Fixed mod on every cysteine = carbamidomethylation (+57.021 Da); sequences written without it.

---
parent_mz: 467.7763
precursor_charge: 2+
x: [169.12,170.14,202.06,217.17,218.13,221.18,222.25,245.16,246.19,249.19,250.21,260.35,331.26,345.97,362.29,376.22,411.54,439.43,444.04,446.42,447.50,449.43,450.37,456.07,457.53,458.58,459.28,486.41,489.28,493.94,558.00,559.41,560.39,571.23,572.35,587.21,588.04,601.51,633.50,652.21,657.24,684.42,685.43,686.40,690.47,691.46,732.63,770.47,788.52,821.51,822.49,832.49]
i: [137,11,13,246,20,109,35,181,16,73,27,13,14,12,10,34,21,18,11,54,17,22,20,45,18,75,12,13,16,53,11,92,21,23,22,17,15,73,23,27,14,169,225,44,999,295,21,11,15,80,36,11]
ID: IMMLSVIK, low; else IMMLSVLK, low
Observed mass: 933.538 Da
Interpreted peaks (first sequence): y4 at 446.42, y5 +L at 559.41, y6 +M at 690.47, y7 +M at 821.51, b2 +IM at 245.16, b3 +M at 376.22, b7 at 788.52, a2 at 217.17, y4 13C at 447.50, y5 13C at 560.39, y6 13C at 691.46, y7 13C at 822.49

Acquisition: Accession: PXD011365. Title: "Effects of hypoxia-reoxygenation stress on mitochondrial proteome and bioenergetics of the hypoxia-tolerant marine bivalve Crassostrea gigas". Species: Magallana gigas. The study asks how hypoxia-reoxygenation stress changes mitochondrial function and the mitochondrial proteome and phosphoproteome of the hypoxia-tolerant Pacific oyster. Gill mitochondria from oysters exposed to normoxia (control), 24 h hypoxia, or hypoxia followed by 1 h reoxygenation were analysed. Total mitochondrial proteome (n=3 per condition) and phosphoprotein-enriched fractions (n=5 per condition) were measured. Digested with trypsin. MS2 resolution: low (0.5 m/z tolerance).